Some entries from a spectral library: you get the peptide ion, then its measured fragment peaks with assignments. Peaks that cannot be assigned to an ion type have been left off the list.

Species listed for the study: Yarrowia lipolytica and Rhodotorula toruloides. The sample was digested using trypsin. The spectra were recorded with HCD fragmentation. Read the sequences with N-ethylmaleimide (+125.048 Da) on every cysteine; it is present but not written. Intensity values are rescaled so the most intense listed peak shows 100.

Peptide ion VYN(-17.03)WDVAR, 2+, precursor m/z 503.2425
136.075=85 "Imm-Y" / 158.091=5 "y1-NH3" / 159.091=5 "Imm-W" / 175.118=25 "y1" / 235.143=56 "a2"
246.154=11 "y2" / 263.137=17 "b2" / 345.223=20 "y3" / 360.155=11 "b3" / 363.667=5 "y6-NH3^2"
372.176=33 "y6^2" / 444.704=12 "y7-H2O^2" / 453.708=48 "y7^2" / 460.250=15 "y4" / 494.240=34 "parent-H2O^2"
646.325=12 "y5" / 725.334=12 "y6-H2O" / 726.313=7 "y6-NH3" / 743.346=100 "y6" / 888.405=17 "y7-H2O"
906.408=98 "y7"
Estimated confidence: 0.90

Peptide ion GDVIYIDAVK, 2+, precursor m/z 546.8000
129.102=5 "y1-H2O" / 130.086=4 "y1-NH3" / 136.075=19 "Imm-Y" / 143.117=5 "internal AV-CO" / 147.112=9 "y1"
171.113=3 "internal AV" / 173.055=4 "b2" / 185.165=11 "internal VI-CO" / 213.159=4 "internal VI" / 244.129=8 "a3"
246.181=4 "y2" / 249.159=3 "internal IY-CO" / 272.124=37 "b3" / 277.153=3 "internal IY" / 300.156=4 "internal IDA"
317.219=6 "y3" / 357.212=4 "a4" / 385.207=7 "b4" / 411.244=3 "y7^2" / 432.245=10 "y4"
463.218=5 "internal YIDA" / 537.792=3 "parent-H2O^2" / 708.393=100 "y6" / 821.476=62 "y7" / 920.544=6 "y8"
Estimated confidence: 0.99